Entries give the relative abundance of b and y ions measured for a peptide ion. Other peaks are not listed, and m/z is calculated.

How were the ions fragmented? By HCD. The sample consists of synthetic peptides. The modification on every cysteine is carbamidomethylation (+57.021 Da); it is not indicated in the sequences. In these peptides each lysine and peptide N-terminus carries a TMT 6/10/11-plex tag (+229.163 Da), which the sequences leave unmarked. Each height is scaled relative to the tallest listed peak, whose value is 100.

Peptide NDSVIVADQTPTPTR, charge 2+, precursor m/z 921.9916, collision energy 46
```
(175.119 38%) <y1>
(276.167 2%) <y2>
(344.213 25%) <b1>
(373.219 18%) <y3>
(458.230 5%) <y8(2+)>
(459.240 100%) <b2>
(474.267 1%) <y4>
(546.272 85%) <b3>
(571.320 16%) <y5>
(645.341 81%) <b4>
(672.367 5%) <y6>
(758.425 49%) <b5>
(800.426 27%) <y7>
(857.493 13%) <b6>
(915.453 2%) <y8>
(928.530 4%) <b7>
(986.490 3%) <y9>
(1043.557 10%) <b8>
(1085.559 2%) <y10>
(1198.643 2%) <y11>
(1384.743 3%) <y13>
```

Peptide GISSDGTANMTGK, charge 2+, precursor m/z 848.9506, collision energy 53
```
(287.192 100%) <b1>
(376.276 7%) <y1>
(400.276 27%) <b2>
(433.297 12%) <y2>
(487.308 11%) <b3>
(534.345 6%) <y3>
(574.340 5%) <b4>
(689.367 24%) <b5>
(746.388 9%) <b6>
(847.436 5%) <b7>
(918.473 2%) <b8>
(1032.516 2%) <b9>
```

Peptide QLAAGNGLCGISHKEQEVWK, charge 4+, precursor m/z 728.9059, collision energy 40
```
(358.229 45%) <b1>
(376.276 83%) <y1>
(471.313 46%) <b2>
(514.633 4%) <y8(3+)>
(542.350 80%) <b3>
(562.355 62%) <y2>
(613.387 56%) <b4>
(661.423 29%) <y3>
(670.409 48%) <b5>
(702.916 21%) <y7(2+)>
(710.391 8%) <y14(3+)>
(771.446 25%) <y8(2+)>
(784.451 42%) <b6>
(790.466 21%) <y4>
(814.962 48%) <y9(2+)>
(841.473 100%) <b7>
(871.504 4%) <y10(2+)>
(900.014 25%) <y11(2+)>
(918.525 16%) <y5>
(954.557 30%) <b8>
(980.030 24%) <y12(2+)>
(1047.567 15%) <y6>
(1114.588 9%) <b9>
(1171.609 19%) <b10>
(1404.825 5%) <y7>
```

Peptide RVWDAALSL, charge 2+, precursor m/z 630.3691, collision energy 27
```
(132.102 7%) <y1>
(219.134 51%) <y2>
(332.218 5%) <y3>
(386.271 3%) <b1>
(393.727 57%) <b4(2+)>
(429.245 9%) <b5(2+)>
(464.764 32%) <b6(2+)>
(474.292 2%) <y5>
(485.340 2%) <b2>
(521.306 100%) <b7(2+)>
(564.822 90%) <b8(2+)>
(671.419 3%) <b3>
(786.446 7%) <b4>
(857.483 3%) <b5>
(928.520 16%) <b6>
(1041.604 19%) <b7>
(1128.636 2%) <b8>
```

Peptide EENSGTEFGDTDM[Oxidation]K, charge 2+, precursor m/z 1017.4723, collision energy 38
```
(359.213 95%) <b1>
(376.276 60%) <y1>
(488.255 88%) <b2>
(523.311 40%) <y2>
(602.298 60%) <b3>
(638.338 5%) <y3>
(689.330 44%) <b4>
(739.386 16%) <y4>
(746.352 30%) <b5>
(911.434 5%) <y6>
(976.442 100%) <b7>
(1058.503 5%) <y7>
(1123.510 33%) <b8>
(1180.532 14%) <b9>
(1295.559 47%) <b10>
(1396.607 9%) <b11>
(1511.634 28%) <b12>
```

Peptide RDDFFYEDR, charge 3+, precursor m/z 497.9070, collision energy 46
```
(175.119 68%) <y1>
(193.639 13%) <b1(2+)>
(251.153 34%) <b2(2+)>
(290.146 26%) <y2>
(308.666 100%) <b3(2+)>
(382.200 9%) <b4(2+)>
(386.271 4%) <b1>
(419.188 13%) <y3>
(455.735 5%) <b5(2+)>
(501.298 3%) <b2>
(582.252 20%) <y4>
(616.325 13%) <b3>
(729.320 8%) <y5>
(763.394 3%) <b4>
(876.389 5%) <y6>
(910.462 2%) <b5>
```

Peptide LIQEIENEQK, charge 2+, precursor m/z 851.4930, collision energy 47
```
(343.254 100%) <b1>
(376.276 21%) <y1>
(456.338 36%) <b2>
(504.334 11%) <y2>
(584.397 28%) <b3>
(633.377 5%) <y3>
(713.440 25%) <b4>
(747.420 4%) <y4>
(826.524 4%) <b5>
(876.462 2%) <y5>
(955.566 2%) <b6>
(989.547 1%) <y6>
(1069.609 1%) <b7>
```